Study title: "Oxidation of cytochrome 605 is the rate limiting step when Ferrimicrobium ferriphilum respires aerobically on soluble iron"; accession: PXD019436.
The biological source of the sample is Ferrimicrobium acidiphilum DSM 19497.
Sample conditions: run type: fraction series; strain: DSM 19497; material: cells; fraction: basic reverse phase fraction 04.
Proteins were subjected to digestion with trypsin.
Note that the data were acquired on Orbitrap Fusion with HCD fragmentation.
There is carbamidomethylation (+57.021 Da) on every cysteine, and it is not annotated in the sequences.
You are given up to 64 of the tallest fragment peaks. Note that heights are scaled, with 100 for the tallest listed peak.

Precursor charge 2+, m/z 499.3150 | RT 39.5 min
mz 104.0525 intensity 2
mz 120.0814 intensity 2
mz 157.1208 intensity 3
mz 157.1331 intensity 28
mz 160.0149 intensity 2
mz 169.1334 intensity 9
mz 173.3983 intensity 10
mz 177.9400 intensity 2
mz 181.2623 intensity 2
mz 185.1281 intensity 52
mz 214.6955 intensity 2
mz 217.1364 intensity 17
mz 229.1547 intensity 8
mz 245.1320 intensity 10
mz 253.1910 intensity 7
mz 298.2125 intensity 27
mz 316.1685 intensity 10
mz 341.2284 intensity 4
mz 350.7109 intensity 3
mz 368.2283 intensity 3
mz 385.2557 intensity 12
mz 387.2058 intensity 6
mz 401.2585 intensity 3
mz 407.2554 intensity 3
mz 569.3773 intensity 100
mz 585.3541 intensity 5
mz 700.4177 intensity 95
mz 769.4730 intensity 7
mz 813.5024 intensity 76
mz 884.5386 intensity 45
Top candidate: IALMAIRPL [very strong, 99%]
Mods: none
Calculated monoisotopic mass: 996.6154 Da
Precursor mass error: +0.0 ppm
Explained intensity: 92%
Source protein: Glucose-1-phosphate thymidylyltransferase (rmlA, A0A0D8FY68)
Protein's organism: Ferrimicrobium acidiphilum
Neutral mass: 996.615 Da
Order not shown by the fragments: A5-I6, P8-L9
Labelled peaks:
mz 104.0525 intensity 2 "imm(M)"
mz 120.0814 intensity 2 "none"
mz 157.1208 intensity 3 "none"
mz 157.1331 intensity 28 "a2"
mz 160.0149 intensity 2 "none"
mz 169.1334 intensity 9 "none"
mz 173.3983 intensity 10 "none"
mz 177.9400 intensity 2 "none"
mz 181.2623 intensity 2 "none"
mz 185.1281 intensity 52 "b2"
mz 214.6955 intensity 2 "none"
mz 217.1364 intensity 17 "internal-LM-CO"
mz 229.1547 intensity 8 "y2"
mz 245.1320 intensity 10 "internal-LM"
mz 253.1910 intensity 7 "none"
mz 298.2125 intensity 27 "b3"
mz 316.1685 intensity 10 "internal-ALM"
mz 341.2284 intensity 4 "internal-AIR"
mz 350.7109 intensity 3 "y6++"
mz 368.2283 intensity 3 "y3-NH3"
mz 385.2557 intensity 12 "y3"
mz 387.2058 intensity 6 "internal-ALMA"
mz 401.2585 intensity 3 "none"
mz 407.2554 intensity 3 "y7++"
mz 569.3773 intensity 100 "y5"
mz 585.3541 intensity 5 "none"
mz 700.4177 intensity 95 "y6"
mz 769.4730 intensity 7 "b7"
mz 813.5024 intensity 76 "y7"
mz 884.5386 intensity 45 "y8"